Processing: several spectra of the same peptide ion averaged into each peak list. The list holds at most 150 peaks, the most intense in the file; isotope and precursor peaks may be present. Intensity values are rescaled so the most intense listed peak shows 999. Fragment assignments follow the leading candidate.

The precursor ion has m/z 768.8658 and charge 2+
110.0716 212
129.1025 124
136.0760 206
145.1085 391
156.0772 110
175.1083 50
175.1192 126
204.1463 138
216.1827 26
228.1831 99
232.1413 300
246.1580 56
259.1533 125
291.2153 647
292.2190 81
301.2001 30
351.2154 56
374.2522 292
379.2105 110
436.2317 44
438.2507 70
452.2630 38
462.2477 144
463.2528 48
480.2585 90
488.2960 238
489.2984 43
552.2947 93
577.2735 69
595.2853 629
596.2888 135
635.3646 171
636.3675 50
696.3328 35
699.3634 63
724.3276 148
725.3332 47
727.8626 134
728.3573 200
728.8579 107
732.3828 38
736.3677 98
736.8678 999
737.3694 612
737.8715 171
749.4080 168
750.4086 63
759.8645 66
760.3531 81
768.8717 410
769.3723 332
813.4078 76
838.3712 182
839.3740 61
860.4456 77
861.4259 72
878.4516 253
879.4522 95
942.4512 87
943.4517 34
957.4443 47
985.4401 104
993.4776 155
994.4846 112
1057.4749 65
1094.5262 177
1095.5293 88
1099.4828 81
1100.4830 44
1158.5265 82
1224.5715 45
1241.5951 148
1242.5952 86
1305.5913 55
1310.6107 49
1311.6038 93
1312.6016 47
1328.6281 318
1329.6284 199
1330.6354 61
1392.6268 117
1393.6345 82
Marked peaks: 291.2153: y1 +K(+144.10) | 438.2507: y2 +M(+15.99) | 552.2947: y3 +N | 699.3634: y4 +F | 813.4078: y5 +N | 942.4512: y6 +E | 1057.4749: y7 +D | 1158.5265: y8 +T | 1305.5913: y9 +F | 232.1413: b1 +(+144.10)-S | 379.2105: b2 +F | 480.2585: b3 +T | 595.2853: b4 +D | 724.3276: b5 +E | 838.3712: b6 +N | 985.4401: b7 +F | 1099.4828: b8 +N | 374.2522: y2-CH4SO | 488.2960: y3-CH4SO | 635.3646: y4-CH4SO | 749.4080: y5-CH4SO | 878.4516: y6-CH4SO | 993.4776: y7-CH4SO | 1094.5262: y8-CH4SO | 1241.5951: y9-CH4SO | 462.2477: b3-H2O | 577.2735: b4-H2O | 204.1463: a1 | 351.2154: a2 | 452.2630: a3 | 696.3328: a5 | 957.4443: a7 | 736.8678: p-CH4SO(2+) | 759.8645: p-H2O(2+) | 760.3531: p-NH3(2+) | 768.8717: p(2+) | 145.1085: tag ion | 292.2190: y1 13C | 463.2528: b3-H2O 13C | 489.2984: y3-CH4SO 13C | 596.2888: b4 13C | 636.3675: y4-CH4SO 13C | 725.3332: b5 13C | 737.3694: p-CH4SO(2+) 13C | 737.8715: p-CH4SO(2+) 13C2 | 750.4086: y5-CH4SO 13C | 769.3723: p(2+) 13C | 839.3740: b6 13C | 879.4522: y6-CH4SO 13C | 943.4517: y6 13C | 994.4846: y7-CH4SO 13C | 1095.5293: y8-CH4SO 13C | 1100.4830: b8 13C | 1242.5952: y9-CH4SO 13C
Best candidate: (+144.10)-SFTDENFNM(+15.99)K(+144.10) - almost certain
Chemical formula: C61[13C]6H101N15[15N]2O22S
Calculated monoisotopic mass: 1535.7170 Da
Backbone bonds with an ion: 9 of 9
Residues the ladder does not order: none

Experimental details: Biological source: Plasmodium falciparum. Ions fragmented via HCD.